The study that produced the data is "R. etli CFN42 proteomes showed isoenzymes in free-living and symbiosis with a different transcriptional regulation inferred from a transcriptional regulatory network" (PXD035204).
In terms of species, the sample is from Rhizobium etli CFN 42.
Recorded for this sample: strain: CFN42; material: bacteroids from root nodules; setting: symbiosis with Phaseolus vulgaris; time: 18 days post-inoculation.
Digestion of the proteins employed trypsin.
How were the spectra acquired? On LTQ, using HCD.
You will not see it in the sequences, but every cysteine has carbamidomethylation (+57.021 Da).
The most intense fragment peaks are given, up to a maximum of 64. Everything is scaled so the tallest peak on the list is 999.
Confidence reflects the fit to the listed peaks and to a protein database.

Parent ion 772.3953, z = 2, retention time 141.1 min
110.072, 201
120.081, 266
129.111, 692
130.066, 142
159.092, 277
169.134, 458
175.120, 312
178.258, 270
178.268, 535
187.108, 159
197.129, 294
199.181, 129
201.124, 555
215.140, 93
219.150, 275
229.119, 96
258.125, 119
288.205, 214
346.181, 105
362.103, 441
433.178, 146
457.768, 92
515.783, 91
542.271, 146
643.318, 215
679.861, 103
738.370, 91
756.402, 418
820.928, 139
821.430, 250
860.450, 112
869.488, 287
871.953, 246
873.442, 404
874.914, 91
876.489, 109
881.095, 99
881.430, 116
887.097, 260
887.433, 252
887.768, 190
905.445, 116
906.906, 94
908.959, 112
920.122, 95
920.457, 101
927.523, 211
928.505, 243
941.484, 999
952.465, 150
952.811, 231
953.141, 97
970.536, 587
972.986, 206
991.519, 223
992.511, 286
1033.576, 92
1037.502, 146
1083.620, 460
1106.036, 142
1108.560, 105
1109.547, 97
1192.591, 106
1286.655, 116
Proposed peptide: MDDVLTILTHTER
Estimated probability: 0.99
Modifications: none | Calculated monoisotopic mass: 1542.7712 Da | Intensity explained: 21% | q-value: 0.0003 | Measured neutral mass: 1542.776 Da | Order taken from the database: M1-D3, H10-E12
Fragment annotation: immonium H at 110.072, y1 at 175.120, b3 at 362.103, y4 at 542.271, y5 at 643.318, y6 at 756.402, y7 at 869.488, y8 at 970.536, y9 at 1083.620